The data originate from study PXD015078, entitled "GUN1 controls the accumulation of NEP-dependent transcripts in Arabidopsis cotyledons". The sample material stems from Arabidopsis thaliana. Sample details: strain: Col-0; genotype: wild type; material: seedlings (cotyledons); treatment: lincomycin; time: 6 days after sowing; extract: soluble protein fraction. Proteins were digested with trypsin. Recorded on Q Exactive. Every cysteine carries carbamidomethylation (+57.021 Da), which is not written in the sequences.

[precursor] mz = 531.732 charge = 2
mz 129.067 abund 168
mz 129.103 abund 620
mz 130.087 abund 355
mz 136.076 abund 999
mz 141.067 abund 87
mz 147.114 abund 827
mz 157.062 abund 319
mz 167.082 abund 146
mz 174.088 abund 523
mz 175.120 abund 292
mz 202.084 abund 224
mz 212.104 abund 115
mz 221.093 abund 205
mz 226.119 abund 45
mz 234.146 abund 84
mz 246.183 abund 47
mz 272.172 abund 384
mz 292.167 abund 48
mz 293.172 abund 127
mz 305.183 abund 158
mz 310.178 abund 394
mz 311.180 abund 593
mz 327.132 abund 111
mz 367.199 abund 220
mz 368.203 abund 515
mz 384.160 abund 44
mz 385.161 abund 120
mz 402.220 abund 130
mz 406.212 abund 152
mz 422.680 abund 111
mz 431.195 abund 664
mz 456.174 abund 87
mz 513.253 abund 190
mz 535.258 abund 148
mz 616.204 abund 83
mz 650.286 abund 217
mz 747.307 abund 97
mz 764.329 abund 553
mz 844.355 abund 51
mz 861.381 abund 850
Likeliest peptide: NSPNDECVK
Chance of being right: 0.99
PTMs: only the fixed ones; Calculated mass: 1061.4448 Da; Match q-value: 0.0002; Measured neutral mass: 1061.449 Da; Residues the ladder does not order: N1-S2
Fragment assignments:
129.103 → y1-H2O+
130.087 → y1-NH3+
147.114 → y1+
174.088 → a2+
202.084 → b2+
212.104 → PN internal
246.183 → y2+
327.132 → PND internal
406.212 → y3+
422.680 → y7-NH3++
431.195 → y7++
456.174 → PNDE internal
535.258 → y4+
616.204 → PNDEC internal
650.286 → y5+
747.307 → y6-NH3+
764.329 → y6+
844.355 → y7-NH3+
861.381 → y7+